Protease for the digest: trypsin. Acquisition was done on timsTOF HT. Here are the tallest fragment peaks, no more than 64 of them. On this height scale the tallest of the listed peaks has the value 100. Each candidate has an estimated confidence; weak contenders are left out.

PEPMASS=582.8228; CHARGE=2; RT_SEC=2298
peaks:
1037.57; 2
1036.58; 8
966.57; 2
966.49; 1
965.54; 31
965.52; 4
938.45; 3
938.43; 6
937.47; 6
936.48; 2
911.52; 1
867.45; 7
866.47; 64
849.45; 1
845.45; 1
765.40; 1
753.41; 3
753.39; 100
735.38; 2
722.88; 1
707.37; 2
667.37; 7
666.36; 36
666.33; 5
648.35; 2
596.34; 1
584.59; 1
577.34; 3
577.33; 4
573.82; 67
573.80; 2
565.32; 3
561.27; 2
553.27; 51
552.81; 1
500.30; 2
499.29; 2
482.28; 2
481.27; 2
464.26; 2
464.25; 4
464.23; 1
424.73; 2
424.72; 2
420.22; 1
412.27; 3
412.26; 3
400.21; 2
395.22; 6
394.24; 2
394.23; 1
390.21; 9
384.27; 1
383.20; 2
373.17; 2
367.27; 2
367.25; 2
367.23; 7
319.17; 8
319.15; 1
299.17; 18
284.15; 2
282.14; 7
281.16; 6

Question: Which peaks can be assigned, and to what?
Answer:
y3 +SGR	319.17
y4 +A	390.21
y5 +Y	553.27
y6 +L	666.36
y7 +S	753.39
y8 +L	866.47
y9 +V	965.54
y10 +A	1036.58
b3 +QAV	299.17
b4 +L	412.26
b5 +S	499.29
y6-H2O	648.35
y7-H2O	735.38
y8-NH3	849.45
b3-H2O	281.16
b3-NH3	282.14
b4-H2O	394.24
b5-H2O	481.27
prec-H2O^2	573.82

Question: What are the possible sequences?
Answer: QAVLSLYASGR
Reliability: 0.99

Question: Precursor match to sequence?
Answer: Against the calculated m/z of 582.8222, the error is +1.0 ppm.

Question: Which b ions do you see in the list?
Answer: b3, b4 and b5.

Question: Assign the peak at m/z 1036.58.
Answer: m/z: 1036.58 | Ion: y10 | Description: the last 10 residues (AVLSLYASGR), charge 1+